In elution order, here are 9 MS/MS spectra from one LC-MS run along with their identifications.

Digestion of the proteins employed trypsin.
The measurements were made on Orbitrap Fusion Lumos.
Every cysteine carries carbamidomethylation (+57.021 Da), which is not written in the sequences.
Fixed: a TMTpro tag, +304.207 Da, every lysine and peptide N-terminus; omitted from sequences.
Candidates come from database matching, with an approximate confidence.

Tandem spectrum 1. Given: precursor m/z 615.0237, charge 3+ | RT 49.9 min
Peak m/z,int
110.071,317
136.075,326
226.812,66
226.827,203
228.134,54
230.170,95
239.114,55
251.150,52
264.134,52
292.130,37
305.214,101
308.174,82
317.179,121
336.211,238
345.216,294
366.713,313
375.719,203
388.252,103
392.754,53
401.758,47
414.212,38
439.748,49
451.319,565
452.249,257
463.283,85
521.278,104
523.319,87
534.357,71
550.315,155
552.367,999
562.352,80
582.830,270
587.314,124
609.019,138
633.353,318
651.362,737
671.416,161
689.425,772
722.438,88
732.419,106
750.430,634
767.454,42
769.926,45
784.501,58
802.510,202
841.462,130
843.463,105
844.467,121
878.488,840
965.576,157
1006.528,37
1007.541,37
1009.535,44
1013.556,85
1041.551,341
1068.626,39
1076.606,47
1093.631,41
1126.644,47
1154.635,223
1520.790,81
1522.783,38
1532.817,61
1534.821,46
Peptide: GTSTVQYLHTK 99%
Mass error: -0.2 ppm
Peak identities: 451.32 is y1; 552.37 is y2; 689.43 is y3; 345.22 is y3^2; 802.51 is y4; 401.76 is y4^2; 965.58 is y5; 1093.63 is y6; 463.28 is b2; 550.32 is b3; 651.36 is b4; 750.43 is b5; 878.49 is b6; 1041.55 is b7; 1154.64 is b8; 534.36 is y2-H2O; 671.42 is y3-H2O; 336.21 is y3-H2O^2; 784.50 is y4-H2O; 392.75 is y4-H2O^2; 1076.61 is y6-NH3; 633.35 is b4-H2O; 732.42 is b5-H2O; 722.44 is a5; 1013.56 is a7; 1126.64 is a8; 609.02 is p-H2O^3; 228.13 is int. VQ; 239.11 is int. HT; 251.15 is int. LH; 264.13 is int. QY-CO; 292.13 is int. QY; 414.21 is int. YLH; 110.07 is imm H; 136.08 is imm Y; 305.21 is whole tag

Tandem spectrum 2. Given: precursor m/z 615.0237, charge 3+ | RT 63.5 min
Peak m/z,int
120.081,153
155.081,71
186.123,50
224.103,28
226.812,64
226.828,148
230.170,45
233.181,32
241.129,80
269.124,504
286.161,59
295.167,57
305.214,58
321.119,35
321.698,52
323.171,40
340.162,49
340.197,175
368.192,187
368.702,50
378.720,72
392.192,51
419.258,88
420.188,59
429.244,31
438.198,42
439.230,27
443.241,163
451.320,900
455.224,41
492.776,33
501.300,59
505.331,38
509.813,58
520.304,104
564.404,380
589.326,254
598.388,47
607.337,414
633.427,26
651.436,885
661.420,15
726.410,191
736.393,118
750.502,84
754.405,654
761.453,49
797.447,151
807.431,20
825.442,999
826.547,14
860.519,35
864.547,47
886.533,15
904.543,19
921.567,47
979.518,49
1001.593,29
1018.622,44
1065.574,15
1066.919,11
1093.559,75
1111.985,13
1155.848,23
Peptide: NTSFAPGNVSIK 99%
Mass error: -0.2 ppm
Peak identities: 451.32 is y1; 564.40 is y2; 651.44 is y3; 750.50 is y4; 864.55 is y5; 921.57 is y6; 1018.62 is y7; 509.81 is y7^2; 419.26 is b1; 520.30 is b2; 607.34 is b3; 754.41 is b4; 825.44 is b5; 979.52 is b7; 1093.56 is b8; 633.43 is y3-H2O; 904.54 is y6-NH3; 1001.59 is y7-NH3; 501.30 is y7-NH3^2; 589.33 is b3-H2O; 736.39 is b4-H2O; 807.43 is b5-H2O; 726.41 is a4; 797.45 is a5; 155.08 is int. PG; 269.12 is int. PGN; 340.16 is int. APGN; 368.19 is int. PGNV; 455.22 is int. PGNVS; 120.08 is imm F; 305.21 is whole tag

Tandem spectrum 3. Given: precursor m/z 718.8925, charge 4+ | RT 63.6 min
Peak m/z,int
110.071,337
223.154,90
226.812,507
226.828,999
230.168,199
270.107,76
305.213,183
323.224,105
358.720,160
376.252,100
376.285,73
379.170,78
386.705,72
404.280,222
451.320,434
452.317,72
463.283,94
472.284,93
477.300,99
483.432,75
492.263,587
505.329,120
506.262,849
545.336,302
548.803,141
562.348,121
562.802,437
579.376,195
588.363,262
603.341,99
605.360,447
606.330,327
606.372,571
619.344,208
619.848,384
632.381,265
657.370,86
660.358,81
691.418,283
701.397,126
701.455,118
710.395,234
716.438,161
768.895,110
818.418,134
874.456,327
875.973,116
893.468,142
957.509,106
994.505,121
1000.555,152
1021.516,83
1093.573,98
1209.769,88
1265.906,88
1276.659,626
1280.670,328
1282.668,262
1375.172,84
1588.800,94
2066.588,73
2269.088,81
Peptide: TAQPGDHILVMSNGGFGGIHQK 99%
Mass error: +3.4 ppm
Peak identities: 451.32 is y1; 579.38 is y2; 716.44 is y3; 358.72 is y3^2; 472.28 is y6^2; 768.90 is y12^2; 477.30 is b2; 605.36 is b3; 874.46 is b6; 506.26 is b7^2; 562.80 is b8^2; 619.34 is b9^2; 562.35 is y2-NH3; 660.36 is b10-NH3^2; 270.11 is int. PGD; 110.07 is imm H; 305.21 is whole tag

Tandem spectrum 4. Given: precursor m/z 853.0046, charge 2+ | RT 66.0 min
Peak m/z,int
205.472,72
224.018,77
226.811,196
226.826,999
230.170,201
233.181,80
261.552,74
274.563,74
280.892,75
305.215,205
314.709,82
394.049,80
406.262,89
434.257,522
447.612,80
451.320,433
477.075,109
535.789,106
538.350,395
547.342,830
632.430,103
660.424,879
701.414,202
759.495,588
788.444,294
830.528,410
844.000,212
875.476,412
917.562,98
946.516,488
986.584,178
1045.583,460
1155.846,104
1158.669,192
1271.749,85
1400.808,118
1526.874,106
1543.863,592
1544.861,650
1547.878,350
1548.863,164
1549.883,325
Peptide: ELIVASSYSK 99%
Mass error: -0.5 ppm
Peak identities: 451.32 is y1; 538.35 is y2; 701.41 is y3; 788.44 is y4; 875.48 is y5; 946.52 is y6; 1045.58 is y7; 1158.67 is y8; 1271.75 is y9; 434.26 is b1; 547.34 is b2; 660.42 is b3; 759.50 is b4; 830.53 is b5; 917.56 is b6; 986.58 is b7-H2O; 406.26 is a1; 632.43 is a3; 844.00 is p-H2O^2; 305.22 is whole tag

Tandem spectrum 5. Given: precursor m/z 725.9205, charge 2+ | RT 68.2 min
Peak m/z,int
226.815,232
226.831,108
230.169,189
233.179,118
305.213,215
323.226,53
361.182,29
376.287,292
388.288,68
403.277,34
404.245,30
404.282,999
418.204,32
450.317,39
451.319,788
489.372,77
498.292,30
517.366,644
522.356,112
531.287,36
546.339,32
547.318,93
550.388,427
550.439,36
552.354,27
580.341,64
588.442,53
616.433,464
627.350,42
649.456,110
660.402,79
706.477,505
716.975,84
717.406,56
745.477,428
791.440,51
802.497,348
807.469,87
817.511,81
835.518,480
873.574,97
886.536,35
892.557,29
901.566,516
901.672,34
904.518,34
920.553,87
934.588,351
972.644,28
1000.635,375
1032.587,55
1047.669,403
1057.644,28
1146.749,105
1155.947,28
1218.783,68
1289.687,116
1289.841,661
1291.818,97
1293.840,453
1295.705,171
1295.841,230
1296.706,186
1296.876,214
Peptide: NQIFLINER 90%
Mass error: -0.0 ppm
Peak identities: 418.20 is y3; 531.29 is y4; 791.44 is y6; 904.52 is y7; 1032.59 is y8; 547.32 is b2; 660.40 is b3; 807.47 is b4; 920.55 is b5; 627.35 is y5-NH3; 892.56 is a5; 717.41 is p-NH3^2; 305.21 is whole tag
Probable second peptide in the scan: VIVEGVVK (2+), giving 451.32 is y1; 517.37 is b2; 550.39 is y2; 616.43 is b3; 649.46 is y3; 706.48 is y4; 745.48 is b4; 802.50 is b5; 835.52 is y5; 901.57 is b6; 934.59 is y6; 1000.64 is b7; 1047.67 is y7

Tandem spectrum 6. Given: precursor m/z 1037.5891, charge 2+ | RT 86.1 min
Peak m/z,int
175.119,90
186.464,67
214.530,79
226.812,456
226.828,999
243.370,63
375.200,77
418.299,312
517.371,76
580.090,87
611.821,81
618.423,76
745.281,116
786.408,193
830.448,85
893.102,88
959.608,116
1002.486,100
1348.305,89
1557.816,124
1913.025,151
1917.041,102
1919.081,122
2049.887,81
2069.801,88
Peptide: LVTLEVLSEPGASAIDR 90%
Mass error: -0.3 ppm
Peak identities: 175.12 is y1; 786.41 is y8; 1002.49 is y10; 1557.82 is y15; 418.30 is b1; 517.37 is b2; 618.42 is b3; 959.61 is b6

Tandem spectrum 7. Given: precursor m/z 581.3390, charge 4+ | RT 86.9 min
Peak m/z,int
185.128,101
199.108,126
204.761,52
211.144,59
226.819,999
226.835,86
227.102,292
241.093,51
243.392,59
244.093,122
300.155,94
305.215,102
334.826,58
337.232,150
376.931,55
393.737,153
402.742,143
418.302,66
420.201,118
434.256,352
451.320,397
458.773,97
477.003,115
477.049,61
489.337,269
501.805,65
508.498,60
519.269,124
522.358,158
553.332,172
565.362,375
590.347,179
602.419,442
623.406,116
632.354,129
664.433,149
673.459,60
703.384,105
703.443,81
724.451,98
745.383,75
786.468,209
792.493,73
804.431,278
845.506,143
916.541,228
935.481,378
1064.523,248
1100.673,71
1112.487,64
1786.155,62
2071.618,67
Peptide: LAIAGDAIAIDMAQVNK 99%
Mass error: -0.2 ppm
Peak identities: 451.32 is y1; 565.36 is y2; 664.43 is y3; 792.49 is y4; 418.30 is b1; 489.34 is b2; 602.42 is b3; 673.46 is b4; 845.51 is b6; 916.54 is b7; 1100.67 is b9; 244.09 is int. AGD; 300.16 is int. DAI; 305.22 is whole tag

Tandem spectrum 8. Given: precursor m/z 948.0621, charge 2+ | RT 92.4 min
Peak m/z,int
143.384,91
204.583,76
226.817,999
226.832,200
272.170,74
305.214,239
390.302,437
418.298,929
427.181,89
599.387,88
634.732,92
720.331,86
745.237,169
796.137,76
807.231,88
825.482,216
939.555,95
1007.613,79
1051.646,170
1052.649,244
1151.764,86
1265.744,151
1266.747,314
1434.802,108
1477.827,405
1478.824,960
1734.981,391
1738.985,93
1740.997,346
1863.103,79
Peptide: LPDVDLLPELITPR 90%
Mass error: -0.2 ppm
Peak identities: 272.17 is y2; 599.39 is y5; 825.48 is y7; 1051.65 is y9; 1265.74 is y11; 1477.83 is y13; 418.30 is b1; 390.30 is a1; 939.56 is p-NH3^2; 427.18 is int. PDVD; 305.21 is whole tag

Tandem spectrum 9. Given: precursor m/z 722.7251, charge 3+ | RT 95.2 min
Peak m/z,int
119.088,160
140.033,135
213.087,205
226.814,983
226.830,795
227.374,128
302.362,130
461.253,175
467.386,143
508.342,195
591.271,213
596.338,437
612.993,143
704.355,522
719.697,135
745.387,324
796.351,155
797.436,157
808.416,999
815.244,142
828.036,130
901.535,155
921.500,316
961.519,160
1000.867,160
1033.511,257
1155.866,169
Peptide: SGFPDLLVDTLLATEDR 90%
Mass error: -0.3 ppm
Peak identities: 591.27 is y5; 704.36 is y6; 1033.51 is y9; 596.34 is b3; 808.42 is b5; 921.50 is b6